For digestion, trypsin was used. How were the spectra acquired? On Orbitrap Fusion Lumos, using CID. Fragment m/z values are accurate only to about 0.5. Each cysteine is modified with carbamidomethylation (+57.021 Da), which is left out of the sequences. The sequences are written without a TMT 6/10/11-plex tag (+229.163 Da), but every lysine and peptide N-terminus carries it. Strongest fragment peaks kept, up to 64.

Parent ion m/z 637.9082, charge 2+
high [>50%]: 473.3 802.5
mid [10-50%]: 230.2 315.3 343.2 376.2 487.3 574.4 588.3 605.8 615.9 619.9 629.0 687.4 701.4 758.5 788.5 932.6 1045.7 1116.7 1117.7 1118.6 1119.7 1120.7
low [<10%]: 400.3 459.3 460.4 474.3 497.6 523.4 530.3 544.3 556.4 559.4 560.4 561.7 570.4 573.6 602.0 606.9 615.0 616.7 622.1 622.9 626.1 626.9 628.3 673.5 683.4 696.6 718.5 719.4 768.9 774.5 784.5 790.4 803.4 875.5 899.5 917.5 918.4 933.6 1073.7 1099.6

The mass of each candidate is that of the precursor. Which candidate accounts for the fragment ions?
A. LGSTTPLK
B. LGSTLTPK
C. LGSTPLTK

Answer: B, LGSTLTPK. The number of matched b and y ions is 10 for A, 14 for B and 10 for C.

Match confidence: confident, 99%
What each peak is:
- y2, 473.3
- b6, 802.5
- y7, 932.6
- p-H2O²⁺, 629.0
- b5, 701.4
- y3, 574.4
- y1, 376.2
- b4, 588.3
- b1, 343.2
- y4, 687.4
- b3, 487.3
- y5, 788.5
- a1, 315.3
- y6, 875.5
- b2, 400.3
- a6, 774.5
- b6-H2O, 784.5
- b5-H2O, 683.4
- b6+i, 803.4
- y3-H2O, 556.4
- a3, 459.3
- b7, 899.5
- y2+i, 474.3
- b4-H2O, 570.4
- y7+i, 933.6